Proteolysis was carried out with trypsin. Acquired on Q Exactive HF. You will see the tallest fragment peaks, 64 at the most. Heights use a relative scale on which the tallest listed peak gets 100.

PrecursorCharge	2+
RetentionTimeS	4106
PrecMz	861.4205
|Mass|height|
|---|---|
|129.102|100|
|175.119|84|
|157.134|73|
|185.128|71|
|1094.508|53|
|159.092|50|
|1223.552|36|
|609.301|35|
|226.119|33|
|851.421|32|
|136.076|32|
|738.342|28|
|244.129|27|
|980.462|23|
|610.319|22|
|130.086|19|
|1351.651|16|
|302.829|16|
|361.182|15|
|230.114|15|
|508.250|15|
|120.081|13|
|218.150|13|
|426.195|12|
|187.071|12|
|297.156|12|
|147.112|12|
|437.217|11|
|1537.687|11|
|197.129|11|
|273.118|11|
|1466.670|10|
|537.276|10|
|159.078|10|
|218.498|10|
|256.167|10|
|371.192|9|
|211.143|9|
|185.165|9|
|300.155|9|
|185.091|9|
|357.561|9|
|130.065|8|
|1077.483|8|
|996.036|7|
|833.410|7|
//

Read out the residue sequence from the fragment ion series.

Precursor neutral mass is 1720.826 Da (m/z 861.4205, charge state 2+).

y ions in order from the C-terminus, measured from water plus a proton (19.018):
y1 175.119: +156.101 = R
y3 437.217: +262.098 = a gap that fits D + F, or M + M (order open)
y4 508.250: +71.033 = A
y5 609.301: +101.051 = T
y6 738.342: +129.041 = E
y7 851.421: +113.079 = L/I
y8 980.462: +129.041 = E
y9 1094.508: +114.046 = N
y10 1223.552: +129.044 = E
y11 1351.651: +128.099 = K
y12 1466.670: +115.019 = D
Step from the last y ion to MH+: 255.16 = a gap that fits R + V (order open)

b series, N-terminal end first, starting from the mass of a proton (1.007):
b2 185.128: +184.121 = a gap that fits A + L/I (order open)
b3 256.167: +71.039 = A
b4 371.192: +115.025 = D

From these steps alone: (184.121 Da)ADKENELETA(262.098 Da)R. Mass does not tell L from I, so L stands for either.

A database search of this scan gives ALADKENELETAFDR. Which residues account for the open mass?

The gap of 184.121 is AL, calculated 184.121.
The gap of 262.098 is FD, calculated 262.095.
Peptide mass: 1720.827 Da (calculated).

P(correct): 99%
Peak assignments: y1 = 175.119; a2 = 157.134; b2 = 185.128; y9 = 1094.508; y10 = 1223.552; y5 = 609.301; y7 = 851.421; y6 = 738.342; int. DK = 244.129; y8 = 980.462; b6-H2O = 610.319; y11 = 1351.651; y4 = 508.250; imm. F = 120.081; int. AD = 187.071; y3 = 437.217; y13 = 1537.687; y2-NH3 = 273.118; y12 = 1466.670; b3 = 256.167; b4 = 371.192; int. LAD = 300.155; y9-NH3 = 1077.483; y7-H2O = 833.410